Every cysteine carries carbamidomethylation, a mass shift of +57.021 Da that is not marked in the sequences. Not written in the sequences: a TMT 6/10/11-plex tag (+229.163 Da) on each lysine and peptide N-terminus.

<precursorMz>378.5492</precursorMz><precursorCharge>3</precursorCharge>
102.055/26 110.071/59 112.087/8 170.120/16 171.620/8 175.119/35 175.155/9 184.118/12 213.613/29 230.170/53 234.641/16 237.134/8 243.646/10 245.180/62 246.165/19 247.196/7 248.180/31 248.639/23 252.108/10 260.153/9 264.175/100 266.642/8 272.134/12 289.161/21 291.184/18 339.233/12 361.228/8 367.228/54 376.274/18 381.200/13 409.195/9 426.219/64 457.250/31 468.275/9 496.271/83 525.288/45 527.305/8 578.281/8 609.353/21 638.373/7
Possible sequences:
#1 HEIVHNR, confident
PTMs: only the fixed ones
Elemental formula: C46[13C]4H81N16[15N]O13
Monoisotopic mass: 1132.6304 Da
Error: -4.1 ppm
Share of listed intensity explained: 60%
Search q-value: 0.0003
Source protein: 4-hydroxy-3-methylbut-2-enyl diphosphate reductase (ispH, A0A3T1CGY3)
Residues whose order the peaks leave open: none
Labelled peaks: 175.119 = y1; 289.161 = y2; 426.219 = y3; 213.613 = y3 2+; 525.288 = y4; 638.373 = y5; 367.228 = b1; 184.118 = b1 2+; 496.271 = b2; 248.639 = b2 2+; 609.353 = b3; 272.134 = y2-NH3; 409.195 = y3-NH3; 339.233 = a1; 468.275 = a2; 237.134 = internal-VH; 252.108 = internal-HN; 102.055 = immonium E; 110.071 = immonium H; 112.087 = immonium R-NH3; 230.170 = whole tag

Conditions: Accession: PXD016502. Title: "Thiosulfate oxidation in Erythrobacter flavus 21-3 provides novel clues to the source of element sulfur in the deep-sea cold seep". Species: Qipengyuania flava. Experimental condition: strain: 21-3; genome: CP032228; material: cells; genotype: wild type; medium: 2216E marine broth in artificial seawater. Protease for the digest: trypsin. Acquisition: HCD on Q Exactive Plus.